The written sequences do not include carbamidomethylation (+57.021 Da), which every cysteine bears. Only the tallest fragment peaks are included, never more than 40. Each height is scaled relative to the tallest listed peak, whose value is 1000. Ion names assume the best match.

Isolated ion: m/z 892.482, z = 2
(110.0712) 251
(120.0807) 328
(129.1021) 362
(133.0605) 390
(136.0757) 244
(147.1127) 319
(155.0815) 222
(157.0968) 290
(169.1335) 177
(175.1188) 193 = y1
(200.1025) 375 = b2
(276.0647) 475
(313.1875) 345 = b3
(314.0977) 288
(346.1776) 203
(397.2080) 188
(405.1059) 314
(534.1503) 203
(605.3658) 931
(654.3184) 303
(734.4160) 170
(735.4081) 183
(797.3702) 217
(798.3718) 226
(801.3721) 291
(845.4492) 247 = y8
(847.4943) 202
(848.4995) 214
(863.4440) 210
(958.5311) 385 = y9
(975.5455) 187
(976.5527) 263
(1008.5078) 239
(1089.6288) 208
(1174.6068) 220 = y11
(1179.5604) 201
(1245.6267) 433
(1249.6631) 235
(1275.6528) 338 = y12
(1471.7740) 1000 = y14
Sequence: QAIPVTSELGDVSQLAR (90%)
Modifications: none | Formula: C76H130N22O27 | Calculated mass: 1782.9476 Da | Backbone bonds with an ion: 7 of 16 | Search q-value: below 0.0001 | Measured neutral mass: 1782.949 Da
Probable co-eluting peptide: DCEECIQLEPTFIK (2+), giving y1 147.1127; b2 276.0647; b3 405.1059; b4 534.1503; y5 605.3658; y7 847.4943; y8 975.5455

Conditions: The sample is from Mus musculus. Digestion protease: trypsin. Fragmentation by HCD; spectra measured on Orbitrap Exploris 480.